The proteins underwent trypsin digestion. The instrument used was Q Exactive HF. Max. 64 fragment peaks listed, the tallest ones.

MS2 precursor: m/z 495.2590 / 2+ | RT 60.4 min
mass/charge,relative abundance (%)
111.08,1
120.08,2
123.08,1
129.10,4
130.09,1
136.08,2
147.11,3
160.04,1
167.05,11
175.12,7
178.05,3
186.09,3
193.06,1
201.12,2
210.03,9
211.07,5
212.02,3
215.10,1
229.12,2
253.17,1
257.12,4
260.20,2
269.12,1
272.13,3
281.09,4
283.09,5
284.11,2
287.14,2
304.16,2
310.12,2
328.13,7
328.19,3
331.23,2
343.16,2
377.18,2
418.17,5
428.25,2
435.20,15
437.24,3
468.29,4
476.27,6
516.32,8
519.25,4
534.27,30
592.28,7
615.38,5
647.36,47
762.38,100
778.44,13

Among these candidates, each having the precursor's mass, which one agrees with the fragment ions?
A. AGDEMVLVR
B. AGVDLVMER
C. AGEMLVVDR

It is B, AGVDLVMER. A count of matched b and y ions gives 1 for A, 7 for B and 1 for C.

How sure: 99%
Annotated peaks:
762.38,y6
647.36,y5
534.27,y4
435.20,y3
175.12,y1
418.17,y3-17
328.19,internal VDL
272.13,internal GVD
304.16,y2
287.14,y2-17
343.16,b4
215.10,internal VD